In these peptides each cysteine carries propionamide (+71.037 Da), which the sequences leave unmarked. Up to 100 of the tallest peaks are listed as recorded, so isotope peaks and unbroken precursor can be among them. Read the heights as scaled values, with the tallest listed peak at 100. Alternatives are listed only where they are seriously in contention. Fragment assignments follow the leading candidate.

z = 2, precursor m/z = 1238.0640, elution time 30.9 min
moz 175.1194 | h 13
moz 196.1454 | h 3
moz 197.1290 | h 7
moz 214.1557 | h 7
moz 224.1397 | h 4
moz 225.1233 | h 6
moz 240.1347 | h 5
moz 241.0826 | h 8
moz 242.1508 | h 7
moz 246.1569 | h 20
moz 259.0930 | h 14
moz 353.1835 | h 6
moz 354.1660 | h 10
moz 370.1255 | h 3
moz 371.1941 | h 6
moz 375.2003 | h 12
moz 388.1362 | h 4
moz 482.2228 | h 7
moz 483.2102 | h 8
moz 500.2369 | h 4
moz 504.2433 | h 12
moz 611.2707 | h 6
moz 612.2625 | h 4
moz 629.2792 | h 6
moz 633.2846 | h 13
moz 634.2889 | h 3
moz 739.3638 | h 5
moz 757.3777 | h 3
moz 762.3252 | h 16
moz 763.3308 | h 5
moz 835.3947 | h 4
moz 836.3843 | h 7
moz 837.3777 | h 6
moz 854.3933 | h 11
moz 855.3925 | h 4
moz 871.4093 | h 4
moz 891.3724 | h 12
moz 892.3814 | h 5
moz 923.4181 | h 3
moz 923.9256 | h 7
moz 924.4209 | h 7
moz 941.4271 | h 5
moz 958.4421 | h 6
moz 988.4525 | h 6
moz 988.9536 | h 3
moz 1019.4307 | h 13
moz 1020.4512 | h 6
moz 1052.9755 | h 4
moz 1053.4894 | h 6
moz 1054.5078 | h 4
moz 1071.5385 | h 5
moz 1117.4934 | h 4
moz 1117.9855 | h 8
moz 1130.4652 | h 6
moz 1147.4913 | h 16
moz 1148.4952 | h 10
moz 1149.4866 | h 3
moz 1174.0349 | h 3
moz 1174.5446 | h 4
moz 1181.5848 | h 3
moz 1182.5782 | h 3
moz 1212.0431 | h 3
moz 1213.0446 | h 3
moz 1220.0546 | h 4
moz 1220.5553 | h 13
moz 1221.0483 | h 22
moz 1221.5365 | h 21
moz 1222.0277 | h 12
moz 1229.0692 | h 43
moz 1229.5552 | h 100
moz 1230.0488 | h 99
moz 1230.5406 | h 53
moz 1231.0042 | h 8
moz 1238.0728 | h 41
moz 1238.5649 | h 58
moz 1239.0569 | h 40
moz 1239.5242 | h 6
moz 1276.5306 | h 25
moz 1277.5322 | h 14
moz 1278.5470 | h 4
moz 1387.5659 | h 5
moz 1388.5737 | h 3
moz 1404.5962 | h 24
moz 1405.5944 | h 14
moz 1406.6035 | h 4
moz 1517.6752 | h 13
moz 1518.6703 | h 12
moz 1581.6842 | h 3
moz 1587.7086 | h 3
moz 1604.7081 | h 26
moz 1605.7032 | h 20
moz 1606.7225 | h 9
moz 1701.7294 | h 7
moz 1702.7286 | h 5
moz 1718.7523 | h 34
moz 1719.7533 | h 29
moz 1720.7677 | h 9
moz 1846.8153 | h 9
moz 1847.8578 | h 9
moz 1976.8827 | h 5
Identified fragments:
175.1194,y_1+
214.1557,a_2+
224.1397,b_2-H2O+
225.1233,b_2-NH3+
241.0826,EE-H2O internal
242.1508,b_2+
246.1569,y_2+
259.0930,EE internal
353.1835,b_3-H2O+
354.1660,b_3-NH3+
370.1255,EEE-H2O internal
371.1941,b_3+
375.2003,y_3+
388.1362,EEE internal
482.2228,b_4-H2O+
483.2102,b_4-NH3+
500.2369,b_4+
504.2433,y_4+
611.2707,b_5-H2O+
629.2792,b_5+
633.2846,y_5+
634.2889,y_5+ iso1
739.3638,b_6-H2O+
757.3777,b_6+
762.3252,y_6+
763.3308,y_6+ iso1
854.3933,b_7-NH3+
855.3925,b_7-NH3+ iso1
871.4093,b_7+
891.3724,y_7+
892.3814,y_7+ iso1
923.9256,y_15++
924.4209,y_15++ iso1
941.4271,b_8-NH3+
958.4421,b_8+
988.4525,y_16++
988.9536,y_16++ iso1
1019.4307,y_8+
1052.9755,y_17++
1054.5078,b_9-NH3+
1071.5385,b_9+
1117.4934,y_18++
1117.9855,y_18++ iso1
1130.4652,y_9-NH3+
1147.4913,y_9+
1148.4952,y_9+ iso1
1174.0349,y_19++
1174.5446,y_19++ iso1
1181.5848,b_10-H2O+
1182.5782,b_10-NH3+
1229.0692,p-H2O++
1229.5552,p-NH3++
1230.0488,p-NH3++ iso1
1230.5406,p-NH3++ iso2
1276.5306,y_10+
1277.5322,y_10+ iso1
1387.5659,y_11-NH3+
1388.5737,y_11-NH3+ iso1
1404.5962,y_11+
1405.5944,y_11+ iso1
1406.6035,y_11+ iso2
1517.6752,y_12+
1518.6703,y_12+ iso1
1604.7081,y_13+
1605.7032,y_13+ iso1
1701.7294,y_14-NH3+
1702.7286,y_14-NH3+ iso1
1718.7523,y_14+
1719.7533,y_14+ iso1
1720.7677,y_14+ iso2
What it could be: {"QLEEEKNSLQEQQEEEEEAR": "99%"}
Formula: C99H159N29O45 | Intensity explained: 73% | Backbone bonds with an ion: 19 of 19 | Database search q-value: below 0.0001 | Source protein: Myosin-10 (MYH10, P35580) | Taxon: Homo sapiens | Stretches of unproven order: none

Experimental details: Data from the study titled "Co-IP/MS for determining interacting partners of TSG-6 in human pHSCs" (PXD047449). The sample was sourced from Homo sapiens. Experimental condition: material: primary hepatic stellate cells; treatment: vehicle (PBS); time: 1 h; extract: anti-His tag co-immunoprecipitation. Digest: trypsin. Precursors were fragmented using HCD; instrument: Orbitrap Fusion.